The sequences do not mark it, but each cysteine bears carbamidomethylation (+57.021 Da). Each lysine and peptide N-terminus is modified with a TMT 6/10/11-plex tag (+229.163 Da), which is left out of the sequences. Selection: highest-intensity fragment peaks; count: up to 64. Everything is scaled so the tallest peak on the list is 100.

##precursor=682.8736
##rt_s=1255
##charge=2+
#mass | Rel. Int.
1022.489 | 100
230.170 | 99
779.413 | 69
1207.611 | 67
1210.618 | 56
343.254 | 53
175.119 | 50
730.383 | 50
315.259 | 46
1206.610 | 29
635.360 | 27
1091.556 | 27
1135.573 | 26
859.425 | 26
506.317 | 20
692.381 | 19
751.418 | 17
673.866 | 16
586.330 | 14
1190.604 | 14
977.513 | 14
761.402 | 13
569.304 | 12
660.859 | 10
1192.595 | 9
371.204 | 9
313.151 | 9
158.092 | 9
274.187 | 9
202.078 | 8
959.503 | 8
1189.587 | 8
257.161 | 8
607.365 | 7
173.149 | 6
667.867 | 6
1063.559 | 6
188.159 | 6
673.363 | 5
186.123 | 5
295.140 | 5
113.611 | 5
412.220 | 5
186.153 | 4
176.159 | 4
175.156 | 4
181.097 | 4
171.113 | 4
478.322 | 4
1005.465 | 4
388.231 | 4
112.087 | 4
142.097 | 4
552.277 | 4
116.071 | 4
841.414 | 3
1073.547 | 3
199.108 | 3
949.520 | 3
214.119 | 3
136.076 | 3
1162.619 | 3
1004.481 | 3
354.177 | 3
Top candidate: IYEGSPTNVR
How sure: very strong, 99%
Modifications: only the fixed ones | Molecular formula: C57[13C]4H98N15[15N]O19 | Theoretical neutral mass: 1363.7299 Da | Mass error: +2.0 ppm | Share of listed intensity explained: 74% | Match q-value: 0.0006 | From protein: TerD family protein (EU348_14705, A0A411DPV6) | Residues: 135-144 | Neutral mass: 1363.733 Da | Residues the ladder does not order: P6-T7
Peak assignments:
y1+: 175.12
y2+: 274.19
y3+: 388.23
y5+: 586.33
y6+: 673.36
y7+: 730.38
y8+: 859.43
y9+: 1022.49
b1+: 343.25
b2+: 506.32
b3+: 635.36
b4+: 692.38
b5+: 779.41
b7+: 977.51
b8+: 1091.56
y1-NH3+: 158.09
y2-NH3+: 257.16
y3-NH3+: 371.20
y5-NH3+: 569.30
y8-H2O+: 841.41
y9-H2O+: 1004.48
y9-NH3+: 1005.47
b5-H2O+: 761.40
b7-H2O+: 959.50
b8-H2O+: 1073.55
a1+: 315.26
a2+: 478.32
a3+: 607.37
a5+: 751.42
a7+: 949.52
a8+: 1063.56
parent-H2O++: 673.87
PT-CO internal: 171.11
PT-H2O internal: 181.10
NV-CO internal: 186.12
PT internal: 199.11
NV internal: 214.12
PTN-H2O internal: 295.14
PTN internal: 313.15
PTNV internal: 412.22
immonium R-NH3: 112.09
immonium Y: 136.08
whole tag: 230.17

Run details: The sample material stems from Chryseobacterium sp. P567. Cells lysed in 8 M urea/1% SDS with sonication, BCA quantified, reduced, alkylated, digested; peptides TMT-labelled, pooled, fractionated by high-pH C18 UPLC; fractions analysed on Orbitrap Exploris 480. Conditions of this sample: strain: WX1; material: cells; time: 24 h; medium: doxycycline degradation medium. Protease used: trypsin. Which instrument and fragmentation? Orbitrap Exploris 480 and HCD.